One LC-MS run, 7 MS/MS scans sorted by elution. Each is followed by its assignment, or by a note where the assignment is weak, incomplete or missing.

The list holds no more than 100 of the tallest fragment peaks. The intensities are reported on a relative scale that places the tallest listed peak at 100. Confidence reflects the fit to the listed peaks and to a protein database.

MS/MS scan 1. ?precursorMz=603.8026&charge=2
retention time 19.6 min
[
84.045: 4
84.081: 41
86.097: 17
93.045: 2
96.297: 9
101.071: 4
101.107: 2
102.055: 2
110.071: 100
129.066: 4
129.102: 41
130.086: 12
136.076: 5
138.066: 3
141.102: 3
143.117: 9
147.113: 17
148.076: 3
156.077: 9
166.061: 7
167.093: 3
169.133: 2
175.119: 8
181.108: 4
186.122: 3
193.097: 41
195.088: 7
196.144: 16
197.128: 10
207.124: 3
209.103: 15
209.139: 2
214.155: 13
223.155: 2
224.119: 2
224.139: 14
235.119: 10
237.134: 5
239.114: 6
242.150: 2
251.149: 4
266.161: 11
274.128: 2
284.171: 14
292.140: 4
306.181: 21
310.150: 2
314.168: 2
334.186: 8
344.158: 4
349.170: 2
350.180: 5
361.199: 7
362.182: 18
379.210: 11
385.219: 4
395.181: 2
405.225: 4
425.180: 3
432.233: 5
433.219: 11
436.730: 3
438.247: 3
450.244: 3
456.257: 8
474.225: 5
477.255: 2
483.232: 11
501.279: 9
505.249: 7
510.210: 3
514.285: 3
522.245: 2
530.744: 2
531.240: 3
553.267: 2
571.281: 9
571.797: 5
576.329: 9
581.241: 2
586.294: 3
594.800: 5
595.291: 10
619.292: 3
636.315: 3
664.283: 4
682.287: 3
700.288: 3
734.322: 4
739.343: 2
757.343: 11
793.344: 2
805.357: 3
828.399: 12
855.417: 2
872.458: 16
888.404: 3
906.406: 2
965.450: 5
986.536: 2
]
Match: QLHAWN[+0.9840]ATHK (99%)
Peak annotations: 84.045 Imm-Q-17, 84.081 Imm-K-17, 86.097 Imm-L/I, 101.071 a1, 101.107 Imm-K, 110.071 Imm-H, 129.102 y1-18, 130.086 y1-17, 147.113 y1, 181.108 int(HA-28), 209.103 int(HA), 214.155 a2, 223.155 int(LH-28), 224.139 b2-18, 239.114 int(TH), 242.150 b2, 251.149 int(LH), 266.161 y2-18, 284.171 y2, 310.150 b5-17^2, 361.199 b3-18, 362.182 b3-17, 379.210 b3, 385.219 y3, 395.181 int(HAW), 425.180 int(N[+0.9840]ATH), 432.233 b4-18, 433.219 b4-17, 438.247 y4-18, 450.244 b4, 456.257 y4, 474.225 y8-18^2, 483.232 y8^2, 510.210 int(HAWN[+0.9840]), 522.245 b9-17^2, 530.744 b9^2, 553.267 y5-18, 571.281 y5, 594.800 precursor-18^2, 595.291 precursor-17^2, 619.292 b5-17, 734.322 b6-17, 739.343 y6-18, 805.357 b7-17, 828.399 y7, 906.406 b8-17, 965.450 y8

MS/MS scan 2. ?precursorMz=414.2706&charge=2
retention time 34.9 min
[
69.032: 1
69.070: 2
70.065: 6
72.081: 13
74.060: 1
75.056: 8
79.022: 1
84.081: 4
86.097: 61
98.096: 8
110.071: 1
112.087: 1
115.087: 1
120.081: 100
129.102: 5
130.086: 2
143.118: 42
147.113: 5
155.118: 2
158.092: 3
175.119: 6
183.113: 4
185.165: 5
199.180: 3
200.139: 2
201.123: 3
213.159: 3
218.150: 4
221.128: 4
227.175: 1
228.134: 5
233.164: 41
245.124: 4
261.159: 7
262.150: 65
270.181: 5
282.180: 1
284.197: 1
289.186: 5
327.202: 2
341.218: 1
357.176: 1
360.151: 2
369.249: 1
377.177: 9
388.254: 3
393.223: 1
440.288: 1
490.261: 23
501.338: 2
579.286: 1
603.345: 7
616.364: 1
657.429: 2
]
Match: [+57.0215]-IGVLVAAK (75%); alternatively another sequence or form (25%)
Peak annotations: 72.081 Imm-V, 84.081 Imm-K-17, 86.097 Imm-L/I, 129.102 y1-18, 130.086 y1-17, 143.118 a1, 147.113 y1, 200.139 a2, 201.123 y2-17, 218.150 y2, 228.134 b2, 270.181 int(GVL), 284.197 int(LVA), 289.186 y3, 327.202 b3, 369.249 int(GVLV), 388.254 y4, 440.288 b4, 501.338 y5, 657.429 y7

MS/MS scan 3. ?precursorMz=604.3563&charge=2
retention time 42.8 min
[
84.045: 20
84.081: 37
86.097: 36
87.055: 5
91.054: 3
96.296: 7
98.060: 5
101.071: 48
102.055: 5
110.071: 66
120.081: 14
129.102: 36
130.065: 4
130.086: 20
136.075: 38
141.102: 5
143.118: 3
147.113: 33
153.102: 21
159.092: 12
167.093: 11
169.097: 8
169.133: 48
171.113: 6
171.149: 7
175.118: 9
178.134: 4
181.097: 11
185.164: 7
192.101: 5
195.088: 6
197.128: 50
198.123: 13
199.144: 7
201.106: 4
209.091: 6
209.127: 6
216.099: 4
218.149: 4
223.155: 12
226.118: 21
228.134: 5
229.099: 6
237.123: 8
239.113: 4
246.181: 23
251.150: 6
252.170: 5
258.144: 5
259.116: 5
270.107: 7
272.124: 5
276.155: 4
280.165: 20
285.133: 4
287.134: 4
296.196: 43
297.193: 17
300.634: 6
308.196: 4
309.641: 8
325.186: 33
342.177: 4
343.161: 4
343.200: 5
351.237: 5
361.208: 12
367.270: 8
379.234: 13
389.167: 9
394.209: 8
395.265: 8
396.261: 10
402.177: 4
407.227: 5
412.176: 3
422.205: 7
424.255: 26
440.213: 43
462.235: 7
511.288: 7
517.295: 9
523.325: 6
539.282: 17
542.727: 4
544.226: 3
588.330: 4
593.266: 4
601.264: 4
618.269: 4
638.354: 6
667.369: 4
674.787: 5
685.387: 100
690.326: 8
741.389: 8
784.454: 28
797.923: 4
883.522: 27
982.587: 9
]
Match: [+57.0215]-APVVVPAGVDVK (65%); alternatively another sequence or form (35%)
Peak annotations: 84.081 Imm-K-17, 101.071 a1, 129.102 y1-18, 130.086 y1-17, 147.113 y1, 198.123 a2, 226.118 b2, 228.134 int(AGV), 246.181 y2, 272.124 int(GVD), 296.196 int(PVV), 297.193 a3, 325.186 b3, 343.161 int(AGVD), 343.200 y7^2, 361.208 y3, 395.265 int(PVVV), 396.261 a4, 424.255 b4, 440.213 int(PAGVD), 517.295 y5, 523.325 b5, 539.282 int(PAGVDV), 588.330 y6, 685.387 y7, 784.454 y8, 883.522 y9, 982.587 y10

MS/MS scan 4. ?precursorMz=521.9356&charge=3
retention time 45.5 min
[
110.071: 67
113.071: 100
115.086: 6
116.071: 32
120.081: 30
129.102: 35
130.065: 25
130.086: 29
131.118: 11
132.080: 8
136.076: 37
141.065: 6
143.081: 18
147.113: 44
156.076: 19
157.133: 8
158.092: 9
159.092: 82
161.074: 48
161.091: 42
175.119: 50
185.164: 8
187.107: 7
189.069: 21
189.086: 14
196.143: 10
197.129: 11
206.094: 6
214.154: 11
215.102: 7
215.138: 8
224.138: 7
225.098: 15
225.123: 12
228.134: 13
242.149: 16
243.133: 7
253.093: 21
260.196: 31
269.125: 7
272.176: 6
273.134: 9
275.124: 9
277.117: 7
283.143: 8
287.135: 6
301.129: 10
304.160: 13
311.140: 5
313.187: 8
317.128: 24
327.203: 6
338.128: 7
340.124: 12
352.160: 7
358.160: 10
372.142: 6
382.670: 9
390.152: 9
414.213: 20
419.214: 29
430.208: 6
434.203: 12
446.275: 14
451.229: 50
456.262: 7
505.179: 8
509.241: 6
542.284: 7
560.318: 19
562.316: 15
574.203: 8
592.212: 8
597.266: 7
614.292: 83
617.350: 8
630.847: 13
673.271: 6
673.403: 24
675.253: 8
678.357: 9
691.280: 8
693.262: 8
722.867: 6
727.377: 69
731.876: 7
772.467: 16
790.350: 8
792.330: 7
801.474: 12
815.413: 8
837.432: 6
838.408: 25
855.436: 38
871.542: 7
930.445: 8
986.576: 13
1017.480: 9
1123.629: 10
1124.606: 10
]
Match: TSN[+0.9840]HHDVVLNWLK (99%)
Peak annotations: 110.071 Imm-H, 129.102 y1-18, 130.086 y1-17, 147.113 y1, 159.092 Imm-W, 161.091 a2, 189.086 b2, 260.196 y2, 327.203 int(VLN), 338.128 b6-18^2, 340.124 int(SN[+0.9840]H), 352.160 int(HDV), 390.152 int(N[+0.9840]HH), 414.213 int(LNW), 446.275 y3, 451.229 int(HDVV), 505.179 int(N[+0.9840]HHD), 560.318 y4, 562.316 y9^2, 630.847 y10^2, 673.403 y5, 675.253 b6-18, 693.262 b6, 722.867 y12-18^2, 731.876 y12^2, 772.467 y6, 792.330 b7, 871.542 y7, 986.576 y8, 1123.629 y9

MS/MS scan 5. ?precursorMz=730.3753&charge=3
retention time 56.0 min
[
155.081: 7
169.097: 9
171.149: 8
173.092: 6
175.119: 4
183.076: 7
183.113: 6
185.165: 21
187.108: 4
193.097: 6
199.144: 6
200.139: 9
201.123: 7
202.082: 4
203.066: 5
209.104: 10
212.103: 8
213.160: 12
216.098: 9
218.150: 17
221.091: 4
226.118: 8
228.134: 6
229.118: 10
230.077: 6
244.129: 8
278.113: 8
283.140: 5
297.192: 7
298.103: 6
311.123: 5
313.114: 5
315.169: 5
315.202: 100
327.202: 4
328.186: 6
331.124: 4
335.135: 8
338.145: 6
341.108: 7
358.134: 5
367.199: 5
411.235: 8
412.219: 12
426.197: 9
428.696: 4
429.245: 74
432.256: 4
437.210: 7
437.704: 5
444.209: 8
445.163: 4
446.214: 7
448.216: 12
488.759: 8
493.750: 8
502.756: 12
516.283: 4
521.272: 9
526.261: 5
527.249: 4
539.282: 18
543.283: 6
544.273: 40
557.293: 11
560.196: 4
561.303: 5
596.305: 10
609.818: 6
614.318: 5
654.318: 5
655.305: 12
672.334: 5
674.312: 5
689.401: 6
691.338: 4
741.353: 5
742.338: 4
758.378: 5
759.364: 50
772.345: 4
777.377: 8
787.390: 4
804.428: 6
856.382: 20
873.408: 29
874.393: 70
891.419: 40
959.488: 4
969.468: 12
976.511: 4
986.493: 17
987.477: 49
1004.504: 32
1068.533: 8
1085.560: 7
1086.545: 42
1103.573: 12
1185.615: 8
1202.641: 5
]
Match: EADKLGYNLVVLDSQN[+0.9840]NPAK (98%)
Peak annotations: 169.097 int(PA), 171.149 int(VV-28), 173.092 a2, 183.076 b2-18, 185.165 int(LV-28), 193.097 int(GY-28), 199.144 int(VV), 200.139 y2-18, 201.123 y2-17, 202.082 int(N[+0.9840]N-28), 203.066 int(DS), 212.103 int(NP), 213.160 int(LV), 216.098 int(SQ), 218.150 y2, 221.091 int(GY), 228.134 int(NL), 229.118 int(LD), 230.077 int(N[+0.9840]N), 244.129 int(DK), 278.113 int(YN), 283.140 int(NPA), 297.192 y3-18, 298.103 b3-18, 313.114 int(DSQ-18), 315.169 int(ADK), 315.202 y3, 327.202 int(NLV), 328.186 int(VLD), 331.124 int(DSQ), 335.135 int(GYN), 358.134 int(QN[+0.9840]N), 411.235 y4-18, 412.219 y4-17, 426.197 b4-18, 428.696 y8-18^2, 429.245 y4, 437.210 b8-18^2, 444.209 b4, 446.214 b8^2, 448.216 int(LGYN), 493.750 b9-18^2, 502.756 b9^2, 527.249 y5-17, 539.282 b5-18, 543.283 b10-18^2, 544.273 y5, 557.293 b5, 596.305 b6-18, 614.318 b6, 655.305 y6-17, 672.334 y6, 741.353 y7-18, 742.338 y7-17, 759.364 y7, 777.377 b7, 856.382 y8-18, 873.408 b8-18, 874.393 y8, 891.419 b8, 969.468 y9-18, 976.511 a9, 986.493 b18^2, 987.477 y9, 1004.504 b9, 1068.533 y10-18, 1085.560 b10-18, 1086.545 y10, 1103.573 b10, 1185.615 y11, 1202.641 b11

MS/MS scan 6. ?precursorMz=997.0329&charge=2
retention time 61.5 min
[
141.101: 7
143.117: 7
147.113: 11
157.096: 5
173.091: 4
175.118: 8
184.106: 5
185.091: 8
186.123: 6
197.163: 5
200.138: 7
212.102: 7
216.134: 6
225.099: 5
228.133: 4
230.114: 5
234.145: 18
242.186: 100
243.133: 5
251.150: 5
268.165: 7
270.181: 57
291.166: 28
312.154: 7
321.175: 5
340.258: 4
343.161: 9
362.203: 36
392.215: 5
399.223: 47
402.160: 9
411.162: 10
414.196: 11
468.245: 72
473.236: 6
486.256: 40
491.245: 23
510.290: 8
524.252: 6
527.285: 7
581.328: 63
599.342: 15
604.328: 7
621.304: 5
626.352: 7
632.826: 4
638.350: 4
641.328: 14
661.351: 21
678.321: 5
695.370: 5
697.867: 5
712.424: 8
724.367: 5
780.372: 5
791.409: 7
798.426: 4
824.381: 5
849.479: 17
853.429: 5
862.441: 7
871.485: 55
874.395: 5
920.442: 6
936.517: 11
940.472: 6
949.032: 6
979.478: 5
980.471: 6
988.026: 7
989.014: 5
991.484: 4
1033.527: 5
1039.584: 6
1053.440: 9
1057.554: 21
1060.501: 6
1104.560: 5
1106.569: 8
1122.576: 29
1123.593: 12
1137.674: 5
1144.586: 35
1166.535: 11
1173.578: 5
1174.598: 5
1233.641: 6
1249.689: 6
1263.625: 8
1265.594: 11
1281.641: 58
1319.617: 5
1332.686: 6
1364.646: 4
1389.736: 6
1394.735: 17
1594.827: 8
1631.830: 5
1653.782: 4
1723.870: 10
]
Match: [+57.0215]-VIESLIHSGEPLGLEAGSK (90%)
Peak annotations: 147.113 y1, 157.096 b1, 216.134 y2-18, 225.099 int(HS), 234.145 y2, 242.186 a2, 243.133 int(IE), 251.150 int(IH), 268.165 int(PLG), 270.181 b2, 291.166 y3, 362.203 y4, 399.223 b3, 411.162 int(HSGE), 468.245 b4-18, 473.236 y5-18, 486.256 b4, 491.245 y5, 510.290 int(PLGLE), 581.328 b5-18, 599.342 b5, 604.328 y6, 641.328 y13^2, 661.351 y7, 695.370 b13^2, 697.867 y14^2, 712.424 b6, 849.479 b7, 862.441 y17^2, 871.485 y9, 936.517 b8, 988.026 precursor-18^2, 1057.554 y11, 1104.560 b10-18, 1122.576 b10, 1144.586 y12, 1263.625 y13-18, 1281.641 y13, 1389.736 b13, 1394.735 y14, 1594.827 y16, 1723.870 y17

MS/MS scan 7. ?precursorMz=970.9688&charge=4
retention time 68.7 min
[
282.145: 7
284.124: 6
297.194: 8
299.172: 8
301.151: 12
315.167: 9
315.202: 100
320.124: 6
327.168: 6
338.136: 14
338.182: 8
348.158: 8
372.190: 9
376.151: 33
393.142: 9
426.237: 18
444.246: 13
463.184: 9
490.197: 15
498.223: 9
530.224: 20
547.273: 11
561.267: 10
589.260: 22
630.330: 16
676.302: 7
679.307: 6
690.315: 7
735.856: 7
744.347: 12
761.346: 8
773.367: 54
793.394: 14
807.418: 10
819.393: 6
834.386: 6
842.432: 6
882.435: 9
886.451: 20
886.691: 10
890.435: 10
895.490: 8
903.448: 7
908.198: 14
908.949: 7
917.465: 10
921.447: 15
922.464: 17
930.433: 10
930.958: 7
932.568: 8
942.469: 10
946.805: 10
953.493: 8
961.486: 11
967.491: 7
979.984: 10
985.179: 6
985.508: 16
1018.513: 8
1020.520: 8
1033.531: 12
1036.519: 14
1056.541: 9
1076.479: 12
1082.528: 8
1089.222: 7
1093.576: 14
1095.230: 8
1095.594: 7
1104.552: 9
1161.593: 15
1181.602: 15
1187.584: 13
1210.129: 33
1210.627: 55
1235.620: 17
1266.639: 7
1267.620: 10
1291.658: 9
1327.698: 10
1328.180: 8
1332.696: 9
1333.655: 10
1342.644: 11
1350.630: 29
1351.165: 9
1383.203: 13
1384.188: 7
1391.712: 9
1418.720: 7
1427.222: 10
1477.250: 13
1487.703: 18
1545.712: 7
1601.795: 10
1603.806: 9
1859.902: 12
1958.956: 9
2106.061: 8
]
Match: SYSPYDN[+0.9840]VTAQAYPHLLVTTGLHDSQVQYWEPAK with an M+1 precursor (65%); alternatively SYSPYDNVTAQ[+0.9840]AYPHLLVTTGLHDSQVQYWEPAK with an M+1 precursor (15%); alternatively SYSPYDNVTAQAYPHLLVTTGLHDSQVQYWEPAK with an M+2 precursor (5%)
Either deamidation, or the instrument picked a heavier isotope.
Peak annotations for the leading candidate: 297.194 y3-18, 301.151 int(TAQ), 315.167 int(SQV), 315.202 y3, 320.124 b3-18, 338.136 b3, 348.158 int(YSP), 372.190 int(TAQA), 376.151 int(PYD), 426.237 y4-18, 444.246 y4, 463.184 int(SPYD), 630.330 y5, 744.347 y12^2, 793.394 y6, 882.435 b24^3, 903.448 y7-18, 908.198 y32^4, 921.447 y7, 930.433 y16^2, 979.984 y17^2, 985.179 y26^3, 985.508 y26^3 isotope, 1020.520 y8, 1036.519 y18^2, 1056.541 y28^3, 1161.593 y20^2, 1181.602 y31^3, 1210.129 y21^2, 1210.627 y21^2 isotope, 1235.620 y10, 1291.658 y22^2, 1350.630 y11, 1477.250 y26^2, 1487.703 y12, 1859.902 y16, 1958.956 y17

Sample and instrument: Source species: Escherichia coli. The protease used was trypsin. How were the spectra acquired? On Q Exactive, using HCD.